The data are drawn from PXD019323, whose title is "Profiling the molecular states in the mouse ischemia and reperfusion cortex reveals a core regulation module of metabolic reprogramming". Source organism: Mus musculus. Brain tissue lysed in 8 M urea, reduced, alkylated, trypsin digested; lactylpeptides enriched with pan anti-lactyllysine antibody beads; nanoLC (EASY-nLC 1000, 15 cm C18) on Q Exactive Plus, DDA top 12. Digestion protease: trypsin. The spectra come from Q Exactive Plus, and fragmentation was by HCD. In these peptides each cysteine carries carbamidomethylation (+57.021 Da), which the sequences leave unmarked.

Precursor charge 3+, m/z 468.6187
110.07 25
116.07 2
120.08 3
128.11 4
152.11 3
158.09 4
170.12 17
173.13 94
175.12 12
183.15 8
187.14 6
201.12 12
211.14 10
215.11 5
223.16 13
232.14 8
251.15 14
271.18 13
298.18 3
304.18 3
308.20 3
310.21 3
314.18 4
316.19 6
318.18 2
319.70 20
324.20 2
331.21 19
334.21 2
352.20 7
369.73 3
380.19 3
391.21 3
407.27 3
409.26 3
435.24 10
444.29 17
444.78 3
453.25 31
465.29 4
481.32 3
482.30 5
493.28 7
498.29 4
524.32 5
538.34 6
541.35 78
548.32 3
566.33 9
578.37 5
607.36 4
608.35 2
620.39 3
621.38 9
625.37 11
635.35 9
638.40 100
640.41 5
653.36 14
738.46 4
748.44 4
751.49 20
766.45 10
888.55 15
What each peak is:
175.12  y1
232.14  y2
331.21  y3
444.29  y4
541.35  y5
271.18  y5 2+
638.40  y6
319.70  y6 2+
751.49  y7
888.55  y8
444.78  y8 2+
201.12  b2
653.36  b5
766.45  b6
158.09  y1-NH3
215.11  y2-NH3
314.18  y3-NH3
524.32  y5-NH3
621.38  y6-NH3
498.29  b4-H2O
635.35  b5-H2O
318.18  b5-H2O 2+
748.44  b6-H2O
173.13  a2
625.37  a5
738.46  a6
183.15  int LP-CO
211.14  int LP
223.16  int HL-CO
251.15  int HL
298.18  int TK[hydroxyisobutyryl]-H2O
308.20  int LPP
310.21  int PLV
316.19  int TK[hydroxyisobutyryl]
324.20  int K[hydroxyisobutyryl]H-CO
352.20  int K[hydroxyisobutyryl]H
407.27  int PPLV
435.24  int TK[hydroxyisobutyryl]H-H2O
453.25  int TK[hydroxyisobutyryl]H
465.29  int K[hydroxyisobutyryl]HL
566.33  int LTK[hydroxyisobutyryl]H
110.07  imm H
Candidates, best first:
1. SLTK[hydroxyisobutyryl]HLPPLVGR: 0.90
Mods: hydroxyisobutyrylation on K4 | Mass error: +3.3 ppm | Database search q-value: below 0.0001 | Protein match: Sideroflexin-3 (Sfxn3, Q91V61) | Residues: 166-177 | Order taken from the database: S1-L2, T3-K4